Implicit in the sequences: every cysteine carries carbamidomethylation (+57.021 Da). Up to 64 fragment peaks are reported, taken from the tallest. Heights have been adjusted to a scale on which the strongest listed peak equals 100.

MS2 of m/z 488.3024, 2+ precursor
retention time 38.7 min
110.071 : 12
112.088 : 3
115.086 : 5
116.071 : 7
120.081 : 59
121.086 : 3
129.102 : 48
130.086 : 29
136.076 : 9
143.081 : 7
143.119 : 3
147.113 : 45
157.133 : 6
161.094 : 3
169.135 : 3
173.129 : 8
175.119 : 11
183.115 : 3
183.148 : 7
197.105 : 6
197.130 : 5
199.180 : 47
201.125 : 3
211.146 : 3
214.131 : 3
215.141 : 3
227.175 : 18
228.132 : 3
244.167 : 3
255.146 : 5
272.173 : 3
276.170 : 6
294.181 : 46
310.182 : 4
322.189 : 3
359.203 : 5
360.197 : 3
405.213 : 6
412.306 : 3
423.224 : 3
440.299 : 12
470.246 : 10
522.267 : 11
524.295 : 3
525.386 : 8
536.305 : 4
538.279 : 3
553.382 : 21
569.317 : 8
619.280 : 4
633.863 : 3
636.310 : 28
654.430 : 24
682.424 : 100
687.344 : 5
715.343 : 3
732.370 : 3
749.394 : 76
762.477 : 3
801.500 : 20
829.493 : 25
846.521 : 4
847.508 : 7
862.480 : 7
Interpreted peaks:
* 112.088 = Imm-R-17
* 120.081 = Imm-F
* 121.086 = Imm-F iso1
* 129.102 = y1-18
* 130.086 = y1-17
* 147.113 = y1
* 197.105 = b2-17
* 199.180 = LI-28 internal
* 214.131 = b2
* 227.175 = LI internal
* 276.170 = y2-18
* 294.181 = y2
* 405.213 = y3-18
* 412.306 = a4
* 423.224 = y3
* 440.299 = b4
* 525.386 = a5
* 536.305 = y4
* 553.382 = b5
* 654.430 = a6
* 682.424 = b6
* 762.477 = y6
* 801.500 = a7
* 829.493 = b7
First choice: GRLIIEFK
Confidence: 99%
Runners-up: none close
Theoretical neutral mass: 974.5913 Da
Cleavages seen: 5 of 7
Residues the ladder does not order: G1-R2

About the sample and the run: The study covers Homo sapiens and Mus musculus. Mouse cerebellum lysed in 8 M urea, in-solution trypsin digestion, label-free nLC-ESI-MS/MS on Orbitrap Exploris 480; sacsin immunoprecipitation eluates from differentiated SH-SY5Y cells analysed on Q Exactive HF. Conditions of this sample: strain: C57BL/6; material: cerebellum; genotype: wild type; extract: whole tissue lysate (8 M urea); method: Orbitrap Exploris 480. The digesting enzyme was trypsin. Fragmentation | HCD.